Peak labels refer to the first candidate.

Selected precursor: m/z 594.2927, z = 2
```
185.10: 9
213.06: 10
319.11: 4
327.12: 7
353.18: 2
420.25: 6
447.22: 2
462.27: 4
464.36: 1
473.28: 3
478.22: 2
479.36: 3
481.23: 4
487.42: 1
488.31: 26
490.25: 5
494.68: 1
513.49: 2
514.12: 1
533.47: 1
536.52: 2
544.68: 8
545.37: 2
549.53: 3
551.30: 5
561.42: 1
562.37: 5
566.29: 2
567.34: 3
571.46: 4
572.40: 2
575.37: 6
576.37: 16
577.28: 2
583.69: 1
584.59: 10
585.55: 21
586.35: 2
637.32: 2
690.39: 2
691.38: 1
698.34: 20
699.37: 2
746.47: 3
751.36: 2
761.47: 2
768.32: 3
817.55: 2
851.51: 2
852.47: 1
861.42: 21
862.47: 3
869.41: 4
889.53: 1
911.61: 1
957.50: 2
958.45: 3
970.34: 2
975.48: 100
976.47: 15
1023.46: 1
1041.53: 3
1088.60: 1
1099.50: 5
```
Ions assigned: 185.10 a2+ | 213.06 b2+ | 319.11 y3+ | 327.12 b3+ | 420.25 y4+ | 462.27 a4+ | 473.28 b4-NH3+ | 488.31 y8++ | 490.25 b4+ | 544.68 y9++ | 551.30 y5+ | 585.55 precursor-H2O++ | 637.32 b5+ | 698.34 y6+ | 699.37 y6+ isotope | 768.32 b6+ | 851.51 b7-H2O+ | 861.42 y7+ | 862.47 y7+ isotope | 869.41 b7+ | 958.45 y8-NH3+ | 975.48 y8+ | 976.47 y8+ isotope | 1041.53 b9+
Candidate: VINYM(ox)MTTAK
P(correct): 0.90
Lower-ranked matches: VINYMM(ox)TTAK (prob. 0.05)
The site of the modification is ambiguous.
Mods: oxidation on M5; Elemental formula: C51H86N12O16S2; Calculated monoisotopic mass: 1186.5726 Da; Precursor error: -1.5 ppm; Share of listed intensity explained: 72%; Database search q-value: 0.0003; Residues whose order the peaks leave open: T8-A9

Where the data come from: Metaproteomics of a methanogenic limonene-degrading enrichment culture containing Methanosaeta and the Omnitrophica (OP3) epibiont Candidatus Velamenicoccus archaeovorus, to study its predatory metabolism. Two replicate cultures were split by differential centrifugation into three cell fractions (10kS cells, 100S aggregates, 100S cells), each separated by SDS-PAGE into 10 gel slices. Differential ultracentrifugation (10 000 S and 100 S), protein extraction, SDS-PAGE with 10 slices per lane, in-gel trypsin digestion, C18 ZipTip cleanup, Easy-nLC II nano-HPLC with LTQ Orbitrap Velos MS/MS. Experimental condition: run type: fraction series; organism: Methanosaeta and Candidatus Velamenicoccus archaeovorus (enrichment culture); material: cells; medium: methanogenic medium with limonene as carbon source; fraction: gel slice 10. Enzyme: trypsin. The mass spectrometer used was LTQ Orbitrap Velos, with CID as the fragmentation method. Fragment m/z values are accurate only to about 0.5.